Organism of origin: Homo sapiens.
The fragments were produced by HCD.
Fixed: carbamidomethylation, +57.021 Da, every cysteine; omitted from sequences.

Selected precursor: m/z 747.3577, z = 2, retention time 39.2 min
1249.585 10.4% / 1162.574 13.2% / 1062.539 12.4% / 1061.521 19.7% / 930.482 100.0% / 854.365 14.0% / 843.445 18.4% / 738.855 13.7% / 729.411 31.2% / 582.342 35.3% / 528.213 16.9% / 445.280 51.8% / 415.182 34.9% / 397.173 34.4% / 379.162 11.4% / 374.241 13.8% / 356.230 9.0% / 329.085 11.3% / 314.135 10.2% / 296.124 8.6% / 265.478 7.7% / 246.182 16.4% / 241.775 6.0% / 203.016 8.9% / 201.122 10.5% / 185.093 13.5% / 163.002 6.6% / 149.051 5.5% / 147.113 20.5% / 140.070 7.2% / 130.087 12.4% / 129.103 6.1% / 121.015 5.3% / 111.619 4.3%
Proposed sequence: ETTTMSNFHAQVK
ID confidence: 0.99
Elemental formula: C63H100N18O22S; Theoretical neutral mass: 1492.6980 Da; Precursor mass error: +1.9 ppm; Bonds covered: 10 of 12; Protein match: Lysine-specific demethylase RSBN1L (RSBN1L, Q6PCB5); Position in protein: 438-450; Protein's organism: Homo sapiens; Neutral mass: 1492.701 Da
Marked peaks:
y1: 147.113
y2: 246.182
y3: 374.241
y4: 445.280
y5: 582.342
y6: 729.411
y7: 843.445
y8: 930.482
y9: 1061.521
y10: 1162.574
y1-H2O: 129.103
y1-NH3: 130.087
y3-H2O: 356.230
b3-H2O: 314.135
b4-H2O: 415.182